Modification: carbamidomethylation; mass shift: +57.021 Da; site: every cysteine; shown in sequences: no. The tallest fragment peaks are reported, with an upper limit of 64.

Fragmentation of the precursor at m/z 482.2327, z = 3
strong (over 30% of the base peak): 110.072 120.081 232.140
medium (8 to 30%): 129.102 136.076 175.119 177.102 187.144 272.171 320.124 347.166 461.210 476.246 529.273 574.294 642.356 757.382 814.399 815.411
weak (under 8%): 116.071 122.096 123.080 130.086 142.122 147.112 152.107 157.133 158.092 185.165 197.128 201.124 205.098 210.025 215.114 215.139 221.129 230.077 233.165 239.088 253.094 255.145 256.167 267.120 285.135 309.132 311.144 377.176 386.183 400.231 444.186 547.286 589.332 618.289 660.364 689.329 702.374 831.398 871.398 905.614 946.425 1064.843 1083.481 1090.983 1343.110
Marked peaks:
110.072,imm(H)
120.081,imm(F)
158.092,y1-NH3
175.119,y1
187.144,a2
197.128,b2-H2O
215.114,y2-NH3
215.139,b2
230.077,internal ND
232.140,y2
253.094,internal HD
285.135,internal FH
347.166,y3
386.183,internal TFH
444.186,y4-NH3
461.210,y4
574.294,y5
831.398,y7
871.398,b7
946.425,y8
1083.481,y9
Ranking:
1) ITFHDQEINDGR: 0.99
PTMs: none
Elemental formula: C61H93N19O22
Theoretical neutral mass: 1443.6743 Da
Mass error: +1.4 ppm
Share of listed intensity explained: 52%
Measured neutral mass: 1443.676 Da
Stretches of unproven order: I1-T2, Q6-E7

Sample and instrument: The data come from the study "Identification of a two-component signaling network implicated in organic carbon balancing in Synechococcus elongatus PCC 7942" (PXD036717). Sample origin: Synechococcus elongatus PCC 7942 = FACHB-805. Experimental condition: strain: PCC 7942; material: cells; genotype: sucrose export strain (CscB-SPS); extract: streptavidin-enriched biotinylated proteins; comparison: RpaA-APEX2 bait versus parent strain without fusion. Proteolysis was carried out with trypsin. Which instrument? Q Exactive. The software merged each recognised isotope cluster into one peak at charge 1.